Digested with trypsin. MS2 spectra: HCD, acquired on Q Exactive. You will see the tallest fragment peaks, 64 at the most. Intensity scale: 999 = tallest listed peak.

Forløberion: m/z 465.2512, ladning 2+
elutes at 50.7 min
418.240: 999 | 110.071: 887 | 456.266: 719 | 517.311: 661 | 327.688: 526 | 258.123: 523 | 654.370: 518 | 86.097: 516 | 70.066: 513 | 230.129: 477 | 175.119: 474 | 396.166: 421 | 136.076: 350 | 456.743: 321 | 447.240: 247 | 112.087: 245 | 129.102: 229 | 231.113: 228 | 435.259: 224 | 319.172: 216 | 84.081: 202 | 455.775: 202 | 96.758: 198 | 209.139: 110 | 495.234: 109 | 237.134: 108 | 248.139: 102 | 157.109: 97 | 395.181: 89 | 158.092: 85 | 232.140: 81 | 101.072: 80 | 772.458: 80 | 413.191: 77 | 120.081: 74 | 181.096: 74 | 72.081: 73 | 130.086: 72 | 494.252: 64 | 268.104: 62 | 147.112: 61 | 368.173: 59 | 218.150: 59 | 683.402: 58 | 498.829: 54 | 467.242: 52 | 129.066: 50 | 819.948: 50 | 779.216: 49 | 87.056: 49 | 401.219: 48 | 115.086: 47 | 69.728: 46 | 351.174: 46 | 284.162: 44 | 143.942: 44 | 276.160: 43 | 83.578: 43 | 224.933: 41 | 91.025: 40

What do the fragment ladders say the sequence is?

The precursor at m/z 465.2512 with charge 2+ has a neutral mass of 928.488 Da.

From the C-terminus, the y series, with water plus one proton (19.018) as its origin:
y1 175.119: +156.101 = R
y2 232.140: +57.021 = G
y3 319.172: +87.032 = S
y4 418.240: +99.068 = V
y5 517.311: +99.071 = V
y6 654.370: +137.059 = H
Beyond the last y ion, up to the whole peptide (MH+): 275.13 = a gap that could be F + Q, or K + M(+15.99)

Result: <275.13>HVVSGR, incomplete where a mass is shown.

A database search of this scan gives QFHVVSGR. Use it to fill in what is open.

QF weighs 275.127, for the gap of 275.13.
The peptide's calculated mass is 928.488 Da.

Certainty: very strong
Peaks accounted for: 72.081 (V immonium), 101.072 (a1+), 110.071 (H immonium), 112.087 (R-NH3 immonium), 120.081 (F immonium), 157.109 (y1-H2O+), 158.092 (y1-NH3+), 175.119 (y1+), 209.139 (int(HV-CO)), 232.140 (y2+), 237.134 (int(HV)), 248.139 (a2+), 258.123 (b2-H2O+), 319.172 (y3+), 327.688 (y6++), 395.181 (b3-H2O+), 396.166 (b3-NH3+), 401.219 (y7++), 413.191 (b3+), 418.240 (y4+), 456.743 (precursor-NH3++), 494.252 (b4-H2O+), 495.234 (b4-NH3+), 517.311 (y5+), 654.370 (y6+)